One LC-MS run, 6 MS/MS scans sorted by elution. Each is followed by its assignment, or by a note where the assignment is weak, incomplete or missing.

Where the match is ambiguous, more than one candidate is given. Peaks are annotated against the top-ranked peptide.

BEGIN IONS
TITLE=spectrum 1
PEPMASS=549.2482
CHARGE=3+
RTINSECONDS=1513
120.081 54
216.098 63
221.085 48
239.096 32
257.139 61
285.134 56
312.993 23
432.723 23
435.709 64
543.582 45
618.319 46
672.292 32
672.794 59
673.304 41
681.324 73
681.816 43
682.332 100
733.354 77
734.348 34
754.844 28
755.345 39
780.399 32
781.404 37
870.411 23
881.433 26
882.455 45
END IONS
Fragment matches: 618.319 is y5 | 733.354 is y6 +D | 870.411 is y7 +H | 435.709 is y7(2+) | 754.844 is y12(2+) | 285.134 is b2 +HF | 672.292 is y11-18(2+) | 672.794 is y11-17(2+) | 257.139 is a2 | 543.582 is parent-17(3+) | 120.081 is imm(F) | 755.345 is y12(2+) iso1
ID: HFQESFHDQEVSR
Probability: 90%
Backbone bonds with an ion: 5 of 12; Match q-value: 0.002; Source protein: Exo-1,4-beta-xylosidase xlnD (xlnD, Q2UR38); Species: Aspergillus oryzae

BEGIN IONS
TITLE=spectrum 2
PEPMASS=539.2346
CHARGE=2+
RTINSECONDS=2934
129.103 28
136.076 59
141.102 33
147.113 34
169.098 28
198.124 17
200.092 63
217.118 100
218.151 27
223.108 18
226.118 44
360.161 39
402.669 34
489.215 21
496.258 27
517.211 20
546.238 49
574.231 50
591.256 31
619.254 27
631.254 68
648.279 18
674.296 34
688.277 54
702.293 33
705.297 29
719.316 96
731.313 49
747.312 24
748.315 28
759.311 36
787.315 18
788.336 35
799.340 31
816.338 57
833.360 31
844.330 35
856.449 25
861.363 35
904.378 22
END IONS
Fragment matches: no ion series assigned
ID: not identified

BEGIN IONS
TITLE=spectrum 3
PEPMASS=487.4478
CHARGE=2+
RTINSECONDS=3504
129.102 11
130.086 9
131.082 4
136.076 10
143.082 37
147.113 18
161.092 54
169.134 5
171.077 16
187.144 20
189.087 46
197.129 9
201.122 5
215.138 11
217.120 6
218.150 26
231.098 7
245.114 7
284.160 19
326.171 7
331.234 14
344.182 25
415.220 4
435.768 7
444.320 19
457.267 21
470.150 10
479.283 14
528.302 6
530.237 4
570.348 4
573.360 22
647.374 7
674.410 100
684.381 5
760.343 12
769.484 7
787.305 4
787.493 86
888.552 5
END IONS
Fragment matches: no ion series assigned
ID: none found
Seems to contain ions of: STLTELLAK, 2+, precursor 488.29. Ions: 147.113 is y1 | 189.087 is b2 | 218.150 is y2 | 331.234 is y3 | 444.320 is y4 | 573.360 is y5 | 674.410 is y6 | 787.493 is y7

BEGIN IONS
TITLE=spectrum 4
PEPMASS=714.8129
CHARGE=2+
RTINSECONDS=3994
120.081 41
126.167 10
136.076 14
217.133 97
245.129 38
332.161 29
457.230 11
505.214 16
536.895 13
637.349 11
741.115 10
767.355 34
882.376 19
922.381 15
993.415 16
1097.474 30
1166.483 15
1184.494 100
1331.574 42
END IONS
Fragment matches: no ion series assigned
ID: no peptide assigned

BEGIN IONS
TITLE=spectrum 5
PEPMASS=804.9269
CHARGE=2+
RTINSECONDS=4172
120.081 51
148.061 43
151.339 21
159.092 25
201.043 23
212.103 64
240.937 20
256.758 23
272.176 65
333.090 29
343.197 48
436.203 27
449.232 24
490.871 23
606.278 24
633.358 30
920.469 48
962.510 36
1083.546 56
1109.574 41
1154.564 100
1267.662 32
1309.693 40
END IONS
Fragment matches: no ion series assigned
ID: none found

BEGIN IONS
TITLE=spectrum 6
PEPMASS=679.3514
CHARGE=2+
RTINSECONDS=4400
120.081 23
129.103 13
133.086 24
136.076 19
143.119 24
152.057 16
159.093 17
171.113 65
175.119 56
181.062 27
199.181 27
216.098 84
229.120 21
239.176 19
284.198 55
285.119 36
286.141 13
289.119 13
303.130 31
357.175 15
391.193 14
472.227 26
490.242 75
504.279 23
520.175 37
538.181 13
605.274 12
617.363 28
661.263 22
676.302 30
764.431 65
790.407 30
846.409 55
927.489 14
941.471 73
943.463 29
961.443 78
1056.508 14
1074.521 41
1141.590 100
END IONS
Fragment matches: no ion series assigned
ID: unidentified

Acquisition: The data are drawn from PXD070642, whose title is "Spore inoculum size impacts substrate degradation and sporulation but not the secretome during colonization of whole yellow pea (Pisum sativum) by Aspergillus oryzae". Species listed for the study: Lathyrus oleraceus and Aspergillus oryzae RIB40. Recorded for this sample: material: aqueous extract of colonized pea; time: 7 days; medium: whole yellow pea (solid-state fermentation). Proteolysis: trypsin. MS used: Orbitrap Exploris 480.